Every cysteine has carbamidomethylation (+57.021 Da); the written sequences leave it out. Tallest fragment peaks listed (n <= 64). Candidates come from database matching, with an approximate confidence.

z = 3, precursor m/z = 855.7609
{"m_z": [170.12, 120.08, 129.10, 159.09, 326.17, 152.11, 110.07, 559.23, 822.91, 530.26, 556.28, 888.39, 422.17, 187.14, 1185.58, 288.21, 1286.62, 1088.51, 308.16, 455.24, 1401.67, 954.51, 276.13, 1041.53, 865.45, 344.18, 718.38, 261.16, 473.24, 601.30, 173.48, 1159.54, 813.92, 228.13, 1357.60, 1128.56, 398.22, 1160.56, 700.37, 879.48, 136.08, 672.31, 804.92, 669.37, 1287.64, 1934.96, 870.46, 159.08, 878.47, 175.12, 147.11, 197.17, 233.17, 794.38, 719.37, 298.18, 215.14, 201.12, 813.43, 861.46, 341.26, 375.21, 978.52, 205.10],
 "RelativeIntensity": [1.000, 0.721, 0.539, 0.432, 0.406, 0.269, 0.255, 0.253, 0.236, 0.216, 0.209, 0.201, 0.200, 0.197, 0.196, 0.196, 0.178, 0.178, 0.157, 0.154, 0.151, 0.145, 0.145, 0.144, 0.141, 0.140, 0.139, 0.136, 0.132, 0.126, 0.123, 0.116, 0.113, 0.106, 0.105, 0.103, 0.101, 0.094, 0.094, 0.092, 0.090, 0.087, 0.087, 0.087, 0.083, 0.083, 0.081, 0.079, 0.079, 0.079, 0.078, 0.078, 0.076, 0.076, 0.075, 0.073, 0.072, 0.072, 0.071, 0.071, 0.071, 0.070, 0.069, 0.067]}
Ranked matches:
1. EK(+86.04)FGAVFLWDTGSSVGEITGHNK 0.85
PTMs: hydroxyisobutyrylation on K2
Error: +2.4 ppm
Explained intensity: 56%
Cleavages seen: 16 of 22
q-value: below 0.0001
Taxon: Mus musculus
Measured neutral mass: 2564.261 Da
Interpreted peaks:
110.07,immonium H
120.08,immonium F
129.10,y1-H2O
147.11,y1
159.08,internal TG
159.09,immonium W
187.14,internal IT-CO
205.10,internal FG
215.14,internal IT
228.13,internal GAV
261.16,y2
276.13,internal FGA
326.17,b2-H2O
344.18,b2
375.21,internal FGAV
398.22,y3
455.24,y4
473.24,b3-H2O
530.26,b4-H2O
556.28,y5
601.30,b5-H2O
669.37,y6
700.37,b6-H2O
718.38,b6
794.38,y15^2
865.45,b7
954.51,y9
978.52,b8
1041.53,y10
1128.56,y11
1185.58,y12
1286.62,y13
1401.67,y14

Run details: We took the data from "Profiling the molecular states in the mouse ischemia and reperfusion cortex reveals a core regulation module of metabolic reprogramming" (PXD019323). The specimen is from Mus musculus. Protease: trypsin. Acquisition: HCD on Q Exactive Plus.